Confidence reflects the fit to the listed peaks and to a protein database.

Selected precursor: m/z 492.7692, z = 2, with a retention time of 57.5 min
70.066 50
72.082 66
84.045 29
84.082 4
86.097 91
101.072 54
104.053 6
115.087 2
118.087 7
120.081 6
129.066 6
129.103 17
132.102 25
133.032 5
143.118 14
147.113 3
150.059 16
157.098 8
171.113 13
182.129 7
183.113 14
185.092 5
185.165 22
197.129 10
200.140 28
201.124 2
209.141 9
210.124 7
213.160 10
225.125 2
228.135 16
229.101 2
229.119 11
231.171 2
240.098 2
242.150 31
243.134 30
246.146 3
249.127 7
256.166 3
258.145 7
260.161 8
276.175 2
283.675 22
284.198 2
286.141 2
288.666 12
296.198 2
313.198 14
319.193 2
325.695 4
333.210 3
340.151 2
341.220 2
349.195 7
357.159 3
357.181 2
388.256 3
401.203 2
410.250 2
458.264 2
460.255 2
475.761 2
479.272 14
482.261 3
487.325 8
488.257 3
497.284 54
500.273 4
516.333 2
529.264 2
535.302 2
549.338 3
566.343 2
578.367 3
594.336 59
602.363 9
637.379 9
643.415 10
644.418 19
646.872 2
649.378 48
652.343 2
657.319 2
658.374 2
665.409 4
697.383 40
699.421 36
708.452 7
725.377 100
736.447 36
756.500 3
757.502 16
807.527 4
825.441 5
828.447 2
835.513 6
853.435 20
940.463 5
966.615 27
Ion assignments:
132.102 y1 +L
260.161 y2 +Q
488.257 y4 +PM
828.447 y7 +RPS
157.098 b2 +GV
313.198 b3 +R
410.250 b4 +P
497.284 b5 +S
594.336 b6 +P
725.377 b7 +M
853.435 b8 +Q
242.150 y2-H2O
243.134 y2-NH3
479.272 b5-H2O
288.666 b6-H2O^2
129.103 a2
566.343 a6
697.383 a7
825.441 a8
185.092 PS internal
229.101 PM internal
357.159 PMQ internal
70.066 imm(P)
72.082 imm(V)
84.045 imm(Q-NH3)
86.097 imm(L/I)
101.072 imm(Q)
104.053 imm(M)
Candidates:
* GVRPSPMQL - 99%
Monoisotopic mass: 983.5222 Da | Share of listed intensity explained: 57% | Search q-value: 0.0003 | Protein match: Pyridoxal kinase (PDXK, O00764) | Protein's organism: Homo sapiens | Neutral mass: 983.524 Da | Residues the ladder does not order: G1-V2

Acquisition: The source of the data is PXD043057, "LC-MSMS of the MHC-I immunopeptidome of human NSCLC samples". The sample derives from Homo sapiens. Experimental condition: material: lung tumor tissue; clinical group: non-small cell lung carcinoma; extract: MHC class I immunoprecipitation (W6/32), eluted peptides. Take into account that no protease digestion was applied to these peptides. What were the spectra measured on? orbitrap.